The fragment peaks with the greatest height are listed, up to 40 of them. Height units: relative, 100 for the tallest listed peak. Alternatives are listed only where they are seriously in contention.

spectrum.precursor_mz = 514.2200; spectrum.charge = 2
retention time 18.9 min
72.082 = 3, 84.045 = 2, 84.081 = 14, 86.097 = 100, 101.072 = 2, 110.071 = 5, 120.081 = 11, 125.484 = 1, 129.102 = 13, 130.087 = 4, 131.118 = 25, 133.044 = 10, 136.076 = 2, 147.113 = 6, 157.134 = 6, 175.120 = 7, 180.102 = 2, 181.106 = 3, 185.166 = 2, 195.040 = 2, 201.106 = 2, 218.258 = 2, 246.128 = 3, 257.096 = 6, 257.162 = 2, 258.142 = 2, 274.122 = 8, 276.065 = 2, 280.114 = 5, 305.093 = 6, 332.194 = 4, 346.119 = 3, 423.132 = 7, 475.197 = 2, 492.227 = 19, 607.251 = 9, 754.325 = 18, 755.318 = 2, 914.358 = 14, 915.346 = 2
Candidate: IC[+57.0215]FDC[+57.0215]GQK
Match probability: 99%
PTMs: carbamidomethylation on C2 and carbamidomethylation on C5 | Elemental formula: C42H66N12O14S2 | Error: -0.8 ppm | Bond coverage: 6 of 7 | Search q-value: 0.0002 | Taxon: Sordaria macrospora
Fragment matches: imm Q-NH3 = 84.05 | imm K-NH3 = 84.08 | imm L/I = 86.10 | imm Q = 101.07 | imm F = 120.08 | y1-H2O = 129.10 | y1-NH3 = 130.09 | imm C(cam) = 133.04 | y1 = 147.11 | a2 = 246.13 | y2-H2O = 257.16 | y2-NH3 = 258.14 | b2 = 274.12 | int DC[+57.0215] = 276.07 | y3 = 332.19 | int C[+57.0215]GQ = 346.12 | int C[+57.0215]FD = 423.13 | y4-NH3 = 475.20 | y4 = 492.23 | y5 = 607.25 | y6 = 754.33 | y7 = 914.36

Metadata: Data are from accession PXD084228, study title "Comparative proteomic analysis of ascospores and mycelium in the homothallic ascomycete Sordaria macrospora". Organism of origin: Sordaria macrospora. The study compares the proteomes of wild-type Sordaria macrospora sexual spores (ascospores) and vegetative mycelium to understand spore stress resistance. Three biological replicates per stage were analysed by label-free quantitative LC-MS after gel fractionation of each sample. Experimental condition: genotype: wild type; medium: SWG medium. Digested with trypsin. Acquisition details: instrument Q Exactive HF, fragmentation HCD.